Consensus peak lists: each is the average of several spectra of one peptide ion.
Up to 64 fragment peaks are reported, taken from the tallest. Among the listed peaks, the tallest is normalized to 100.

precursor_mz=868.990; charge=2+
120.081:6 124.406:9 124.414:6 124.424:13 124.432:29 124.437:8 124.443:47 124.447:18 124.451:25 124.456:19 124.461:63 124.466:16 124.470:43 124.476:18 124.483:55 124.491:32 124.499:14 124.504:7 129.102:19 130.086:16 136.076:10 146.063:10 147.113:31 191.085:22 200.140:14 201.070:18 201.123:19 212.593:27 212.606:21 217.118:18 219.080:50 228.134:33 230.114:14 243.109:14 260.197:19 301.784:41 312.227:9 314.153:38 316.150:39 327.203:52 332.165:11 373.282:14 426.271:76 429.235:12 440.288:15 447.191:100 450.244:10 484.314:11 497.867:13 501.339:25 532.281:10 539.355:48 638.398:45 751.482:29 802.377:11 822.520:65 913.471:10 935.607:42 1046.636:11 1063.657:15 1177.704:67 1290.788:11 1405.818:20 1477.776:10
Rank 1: MSLDINQIALHQLIK [high]
Theoretical neutral mass: 1735.9655 Da; Share of listed intensity explained: 56%; Bonds covered: 13 of 14; Protein match: Nucleoid-associated protein YejK (yejK, P33920); Protein positions: 1-15; Taxon: Escherichia coli; Residues whose order the peaks leave open: M1-S2
Matched peaks: 147.113 -> y1+ +K, 260.197 -> y2+ +I, 373.282 -> y3+ +L, 501.339 -> y4+ +Q, 638.398 -> y5+ +H, 751.482 -> y6+ +L, 822.520 -> y7+ +A, 935.607 -> y8+ +I, 1063.657 -> y9+ +Q, 1177.704 -> y10+ +N, 1290.788 -> y11+ +I, 1405.818 -> y12+ +D, 219.080 -> b2+ +MS, 332.165 -> b3+ +L, 447.191 -> b4+ +D, 802.377 -> b7+ +INQ, 1477.776 -> b13+, 129.102 -> y1-H2O+, 130.086 -> y1-NH3+, 484.314 -> y4-NH3+, 1046.636 -> y9-NH3+, 201.070 -> b2-H2O+, 314.153 -> b3-H2O+, 191.085 -> a2+, 200.140 -> int IN-CO, 201.123 -> int SL, 228.134 -> int IN, 243.109 -> int NQ, 316.150 -> int SLD, 426.271 -> int QIAL, 429.235 -> int SLDI, 450.244 -> int ALHQ

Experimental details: Material from Escherichia coli was analysed. How were the ions fragmented? By HCD.